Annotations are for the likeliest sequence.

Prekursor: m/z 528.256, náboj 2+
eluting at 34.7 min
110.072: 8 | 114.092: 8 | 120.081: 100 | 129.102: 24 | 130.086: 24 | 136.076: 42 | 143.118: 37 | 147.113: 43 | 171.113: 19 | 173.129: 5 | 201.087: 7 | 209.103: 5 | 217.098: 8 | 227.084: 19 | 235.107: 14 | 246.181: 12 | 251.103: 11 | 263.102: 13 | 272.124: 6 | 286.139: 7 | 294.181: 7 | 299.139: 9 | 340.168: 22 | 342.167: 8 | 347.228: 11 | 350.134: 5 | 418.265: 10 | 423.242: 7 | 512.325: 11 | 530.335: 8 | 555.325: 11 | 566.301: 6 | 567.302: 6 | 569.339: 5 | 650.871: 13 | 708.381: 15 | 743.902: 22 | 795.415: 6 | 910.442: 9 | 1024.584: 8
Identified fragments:
ion	m/z
y1	147.113
y2	294.181
b2	263.102
y1-H2O	129.102
y1-NH3	130.086
a2	235.107
internal AEA	272.124
Imm-F	120.081
Peptide call: FDEVAEAFK - fairly high
Mods: none
Molecular formula: C49H70N10O16
Calculated mass: 1054.4971 Da
Intensity explained: 38%
Cleavages seen: 3 of 8
Precursor neutral mass: 1054.497 Da

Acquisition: Proteins were proteolysed with trypsin. Acquisition details: instrument Q Exactive HF, fragmentation HCD.